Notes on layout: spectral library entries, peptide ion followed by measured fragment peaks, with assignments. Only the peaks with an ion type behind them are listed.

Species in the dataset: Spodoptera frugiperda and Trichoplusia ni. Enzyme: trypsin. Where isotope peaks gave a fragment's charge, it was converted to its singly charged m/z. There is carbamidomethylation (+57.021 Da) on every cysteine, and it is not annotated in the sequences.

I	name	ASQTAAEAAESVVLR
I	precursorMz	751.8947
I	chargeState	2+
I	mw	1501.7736
141.066, 2 b(2)-H2O;
158.093, 3 y(1)-NH3;
159.076, 3 b(2);
173.092, 4 internal-TA;
175.119, 17 y(1);
212.103, 9 internal-QT-H2O;
216.098, 3 internal-SQ;
226.119, 3 internal-TAA-H2O;
230.113, 7 internal-QT;
244.130, 9 internal-TAA;
269.124, 7 b(3)-H2O;
287.135, 8 b(3);
288.204, 8 y(2);
343.159, 3 internal-AAEA;
360.186, 2 a(4);
370.170, 19 b(4)-H2O;
387.272, 9 y(3);
388.183, 11 b(4);
441.209, 18 b(5)-H2O;
459.222, 5 b(5);
486.341, 3 y(4);
512.248, 4 b(6)-H2O;
573.371, 24 y(5);
641.290, 4 b(7)-H2O;
702.422, 23 y(6);
712.333, 3 b(8)-H2O;
773.450, 59 y(7);
844.490, 98 y(8);
973.533, 100 y(9);
1115.603, 95 y(11);
1216.653, 86 y(12);
1326.708, 7 y(13)-H2O
$$$$
Confidence: 0.99

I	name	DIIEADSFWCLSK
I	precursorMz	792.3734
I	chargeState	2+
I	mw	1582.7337
129.102, 9 y(1)-H2O;
147.112, 7 y(1);
201.123, 97 a(2);
229.119, 78 b(2);
234.144, 13 y(2);
314.171, 7 internal-IEA;
342.203, 22 b(3);
347.230, 9 y(3);
471.244, 6 b(4);
507.259, 42 y(4);
693.342, 12 y(5);
927.438, 34 y(7);
1042.463, 48 y(8);
1113.504, 100 y(9);
1242.549, 86 y(10)
$$$$
Confidence: 0.99

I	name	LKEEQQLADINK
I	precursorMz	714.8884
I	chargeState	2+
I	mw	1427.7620
129.102, 94 y(1)-H2O;
130.086, 6 y(1)-NH3;
147.113, 12 y(1);
242.187, 18 b(2);
243.146, 1 y(2)-H2O;
244.129, 11 y(2)-NH3;
257.124, 2 internal-QQ;
261.156, 35 y(2);
300.156, 6 internal-LAD;
343.161, 1 internal-DIN;
353.220, 5 b(3)-H2O;
357.215, 2 y(3)-NH3;
368.158, 2 internal-EQQ-H2O;
369.141, 4 internal-EEQ-H2O;
371.230, 14 b(3);
374.240, 23 y(3);
386.166, 6 internal-EQQ;
387.149, 2 internal-EEQ;
489.267, 16 y(4);
500.273, 2 b(4);
560.305, 28 y(5);
649.835, 5 y(11)-NH3++;
673.390, 16 y(6);
705.877, 2 parent-H2O++;
706.384, 3 parent-H2O++ isotope;
739.363, 3 b(6)-NH3;
756.389, 9 b(6);
783.437, 2 y(7)-H2O;
784.424, 8 y(7)-NH3;
801.445, 10 y(7);
869.473, 10 b(7);
912.479, 9 y(8)-NH3;
929.506, 10 y(8);
940.509, 7 b(8);
1055.535, 42 b(9);
1058.547, 30 y(9);
1168.629, 9 b(10);
1187.591, 83 y(10);
1282.672, 3 b(11);
1315.690, 35 y(11);
1428.766, 100 parent
$$$$
Confidence: 0.99

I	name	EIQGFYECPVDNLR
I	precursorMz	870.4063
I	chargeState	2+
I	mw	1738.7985
120.080, 6 immonium F;
136.076, 17 immonium Y;
175.119, 17 y(1);
186.088, 7 internal-QG;
197.128, 16 internal-PV;
215.140, 28 a(2);
225.123, 7 b(2)-H2O;
353.182, 19 b(3)-H2O;
402.246, 32 y(3);
410.207, 20 b(4)-H2O;
713.393, 69 y(6);
740.841, 6 y(12)-NH3++;
873.419, 42 y(7);
1002.485, 36 y(8);
1165.534, 100 y(9);
1312.591, 19 y(10);
1369.638, 45 y(11)
$$$$
Confidence: 0.99